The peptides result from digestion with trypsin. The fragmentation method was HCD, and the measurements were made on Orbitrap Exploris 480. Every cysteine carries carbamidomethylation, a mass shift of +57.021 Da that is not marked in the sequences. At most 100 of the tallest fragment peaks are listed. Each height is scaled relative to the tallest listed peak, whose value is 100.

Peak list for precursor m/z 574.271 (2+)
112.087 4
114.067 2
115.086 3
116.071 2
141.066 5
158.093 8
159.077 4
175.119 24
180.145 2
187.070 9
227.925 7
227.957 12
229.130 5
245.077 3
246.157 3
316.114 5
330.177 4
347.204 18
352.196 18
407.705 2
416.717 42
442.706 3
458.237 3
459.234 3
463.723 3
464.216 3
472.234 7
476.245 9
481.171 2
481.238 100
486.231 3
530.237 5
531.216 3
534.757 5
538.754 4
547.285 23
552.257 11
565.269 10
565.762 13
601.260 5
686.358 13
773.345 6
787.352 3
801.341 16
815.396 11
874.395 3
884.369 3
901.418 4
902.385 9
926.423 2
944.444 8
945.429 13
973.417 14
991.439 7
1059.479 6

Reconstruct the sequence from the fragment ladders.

Taking the precursor at m/z 574.271 with its charge of 2+, we get a neutral mass of 1146.527 Da.

y series, read from the C-terminus, beginning at water plus a proton (19.018):
y1 175.119: +156.101 = R
y2 246.157: +71.038 = A
y3 347.204: +101.047 = T
y4 476.245: +129.041 = E
y5 547.285: +71.040 = A
Beyond the last y ion, up to the whole peptide (MH+): 600.25 = unidentified residues

The b-ion series, read from the N-terminus, with a start of 1.007 (one proton):
b 187.070: +186.063 = a mass that would fit W, or A + D, or E + G
b 316.114: +129.044 = E
b 601.260: +285.146 = a mass that would fit E + R, or V + W
b 801.341: +200.081 = a mass that would fit A + E
b 902.385: +101.044 = T
b 973.417: +71.032 = A
Subtract the last b ion from the whole peptide (MH+, less water): 156.11 = R

From these steps alone: {186.063}E{285.146}AETAR.

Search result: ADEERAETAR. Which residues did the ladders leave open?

The gap of 186.063 is AD, calculated 186.064.
The gap of 285.146 is ER, calculated 285.144.
Total: 1146.527 Da calculated, 1146.527 Da from the precursor.

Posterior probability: 99%
Identified fragments: 175.119 y1 | 246.157 y2 | 347.204 y3 | 476.245 y4 | 547.285 y5 | 352.196 y6++ | 416.717 y7++ | 481.238 y8++ | 538.754 y9++ | 187.070 b2 | 316.114 b3 | 601.260 b5 | 801.341 b7 | 902.385 b8 | 973.417 b9 | 158.093 y1-NH3 | 229.130 y2-NH3 | 330.177 y3-NH3 | 458.237 y4-H2O | 686.358 y6-NH3 | 815.396 y7-NH3 | 944.444 y8-NH3 | 472.234 y8-H2O++ | 1059.479 y9-NH3 | 530.237 y9-NH3++ | 884.369 b8-H2O | 159.077 a2 | 773.345 a7 | 874.395 a8 | 945.429 a9 | 565.269 precursor-H2O++ | 565.762 precursor-NH3++ | 245.077 int(DE) | 486.231 int(EERA) | 112.087 Imm-R-NH3